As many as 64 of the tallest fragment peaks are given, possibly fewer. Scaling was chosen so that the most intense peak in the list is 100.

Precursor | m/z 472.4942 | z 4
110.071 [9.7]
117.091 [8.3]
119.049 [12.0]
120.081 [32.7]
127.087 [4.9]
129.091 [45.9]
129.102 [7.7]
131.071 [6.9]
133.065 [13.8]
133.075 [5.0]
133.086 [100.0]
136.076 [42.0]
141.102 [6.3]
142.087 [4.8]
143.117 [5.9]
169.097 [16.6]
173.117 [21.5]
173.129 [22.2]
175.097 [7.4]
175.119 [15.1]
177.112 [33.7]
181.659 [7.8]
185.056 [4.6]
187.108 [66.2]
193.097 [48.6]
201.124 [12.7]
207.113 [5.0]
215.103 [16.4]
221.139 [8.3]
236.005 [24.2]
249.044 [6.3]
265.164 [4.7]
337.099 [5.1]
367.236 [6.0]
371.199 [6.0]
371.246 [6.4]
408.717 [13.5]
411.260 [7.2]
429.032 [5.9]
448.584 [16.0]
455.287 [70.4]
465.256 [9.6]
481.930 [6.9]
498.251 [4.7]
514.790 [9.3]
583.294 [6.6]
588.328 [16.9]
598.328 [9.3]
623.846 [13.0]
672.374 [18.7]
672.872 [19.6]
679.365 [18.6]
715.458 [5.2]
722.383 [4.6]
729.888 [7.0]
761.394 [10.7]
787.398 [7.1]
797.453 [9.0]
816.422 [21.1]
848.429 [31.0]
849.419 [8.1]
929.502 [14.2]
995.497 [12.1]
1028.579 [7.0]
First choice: DVVDDPAFVLHGNHPVR (99%)
PTMs: none
Formula: C84H127N25O25
Theoretical neutral mass: 1885.9435 Da
Precursor mass error: +2.2 ppm
Matched intensity: 33%
Bonds covered: 12 of 16
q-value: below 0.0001
Protein match: Possible bifunctional enzyme long-chain acyl-CoA synthase and lipase (Rv1683, O33185)
Residues: 712-728
Neutral mass: 1885.948 Da
Explained peaks: 110.07 is imm(H) | 120.08 is imm(F) | 175.12 is y1+ | 187.11 is a2+ | 215.10 is b2+ | 371.25 is y3+ | 408.72 is y7++ | 448.58 is y12+++ | 465.26 is y8++ | 514.79 is y9++ | 588.33 is y10++ | 623.85 is y11++ | 672.37 is y12++ | 672.87 is y12++ isotope | 679.37 is y6+ | 729.89 is y13++ | 787.40 is y14++ | 816.42 is y7+ | 929.50 is y8+ | 1028.58 is y9+

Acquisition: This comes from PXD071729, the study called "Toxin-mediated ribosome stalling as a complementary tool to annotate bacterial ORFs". Sample organism: Mycobacterium tuberculosis H37Rv. The peptides result from digestion with trypsin. Acquired on Orbitrap Eclipse.